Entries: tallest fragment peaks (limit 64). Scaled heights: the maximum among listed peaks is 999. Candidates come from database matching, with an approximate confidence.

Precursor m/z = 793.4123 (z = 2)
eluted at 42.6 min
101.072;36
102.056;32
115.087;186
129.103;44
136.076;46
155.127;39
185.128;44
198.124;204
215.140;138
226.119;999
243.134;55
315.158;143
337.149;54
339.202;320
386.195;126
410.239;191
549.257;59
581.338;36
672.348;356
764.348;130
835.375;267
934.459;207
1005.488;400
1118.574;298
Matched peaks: y1 +K(+8) (155.127) | y2 +C(cam) (315.158) | y3 +A (386.195) | y4 +Y (549.257) | y6 +NT (764.348) | y8 +VA (934.459) | y9 +A (1005.488) | y10 +I (1118.574) | y12++ +PQ (672.348) | b2 +LE (243.134) | a2 (215.140) | internal IA (185.128) | internal PQ-CO (198.124) | internal PQ (226.119) | internal PQI (339.202) | internal PQIA (410.239) | imm Q (101.072) | imm E (102.056) | imm Y (136.076)
Matches:
#1 LEPQIAVANTYAC(cam)K(+8) (secure, 99%)
Elemental formula: C63[13C]6H112N16[15N]2O22S
Intensity explained: 87%
Bonds covered: 9 of 13
Precursor neutral mass: 1584.810 Da
Order not fixed by the main ion series: L1-E2, P3-Q4, V7-A8, N9-T10

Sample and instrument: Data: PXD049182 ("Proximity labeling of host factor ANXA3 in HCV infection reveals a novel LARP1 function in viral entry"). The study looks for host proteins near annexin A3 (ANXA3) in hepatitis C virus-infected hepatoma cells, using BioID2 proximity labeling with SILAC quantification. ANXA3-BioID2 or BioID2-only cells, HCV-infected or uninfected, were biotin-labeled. Conditions of this sample: organism: Homo sapiens; hepatitis C virus; strain: Huh7.5; material: cell lysate streptavidin pull-down; extract: biotinylated proteins, streptavidin enrichment, in-gel trypsin digest. The digestion used trypsin. MS/MS on Q Exactive, fragmentation by HCD.